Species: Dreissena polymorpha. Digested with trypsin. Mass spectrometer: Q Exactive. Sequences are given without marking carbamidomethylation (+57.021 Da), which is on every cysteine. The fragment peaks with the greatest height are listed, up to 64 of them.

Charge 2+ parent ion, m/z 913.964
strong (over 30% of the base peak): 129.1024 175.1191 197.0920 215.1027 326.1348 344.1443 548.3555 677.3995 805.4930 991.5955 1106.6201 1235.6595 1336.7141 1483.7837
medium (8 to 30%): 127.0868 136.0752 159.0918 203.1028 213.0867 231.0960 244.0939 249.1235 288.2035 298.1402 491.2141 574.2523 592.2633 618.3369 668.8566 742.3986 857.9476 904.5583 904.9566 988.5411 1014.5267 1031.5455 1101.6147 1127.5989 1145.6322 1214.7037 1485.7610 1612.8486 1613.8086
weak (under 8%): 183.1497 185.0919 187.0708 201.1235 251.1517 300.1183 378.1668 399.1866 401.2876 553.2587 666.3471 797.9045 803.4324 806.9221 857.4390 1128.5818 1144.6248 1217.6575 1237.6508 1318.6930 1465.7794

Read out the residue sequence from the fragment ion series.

The precursor appears at m/z 913.964 with charge 2+; its neutral mass is 1825.913 Da.

y ladder (C-terminus first), start = water + proton (19.018):
y1 175.1191: +156.1013 = R
y2 288.2035: +113.0844 = L/I
y3 401.2876: +113.0841 = L/I
y4 548.3555: +147.0679 = F
y5 677.3995: +129.0440 = E
y6 805.4930: +128.0935 = K
y7 904.5583: +99.0653 = V
y8 991.5955: +87.0372 = S
y9 1106.6201: +115.0246 = D
y10 1235.6595: +129.0394 = E
y11 1336.7141: +101.0546 = T
y12 1483.7837: +147.0696 = F
From the last y ion to the whole peptide (MH+): 343.14 = a gap, left open

b ladder, starting at 1.007 for a proton, read from the N-terminus:
b2 215.1027: +214.0954 = a gap that fits D + V (order open)
b3 344.1443: +129.0416 = E
b4 491.2141: +147.0698 = F
b5 592.2633: +101.0492 = T

The steps fix [gap 214.0954]EFTEDSVKEFLLR, where a mass stands for residues that they leave open. Mass does not tell L from I, so L stands for either.

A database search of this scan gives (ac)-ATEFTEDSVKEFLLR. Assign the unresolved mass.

(ac)-AT weighs 214.095, for the gap of 214.0954.
Peptide mass: 1825.910 Da (calculated).

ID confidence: confident
What each peak is: y(1) = 175.1191, b(2)-H2O = 197.0920, TE-CO internal = 203.1028, TE-H2O internal = 213.0867, b(2) = 215.1027, TE internal = 231.0960, FT internal = 249.1235, y(2) = 288.2035, b(3)-H2O = 326.1348, b(3) = 344.1443, TEF internal = 378.1668, y(3) = 401.2876, b(4) = 491.2141, y(4) = 548.3555, b(5)-H2O = 574.2523, b(5) = 592.2633, y(10)(2+) = 618.3369, y(11)(2+) = 668.8566, y(5) = 677.3995, y(12)(2+) = 742.3986, y(13)-H2O(2+) = 797.9045, y(6) = 805.4930, y(13)(2+) = 806.9221, y(14)(2+) = 857.4390, y(14)(2+) M+1 = 857.9476, y(7) = 904.5583, precursor-H2O(2+) = 904.9566, y(8) = 991.5955, y(9) = 1106.6201, y(10)-H2O = 1217.6575, y(10) = 1235.6595, y(11)-H2O = 1318.6930, y(11) = 1336.7141, y(12)-H2O = 1465.7794, y(12) = 1483.7837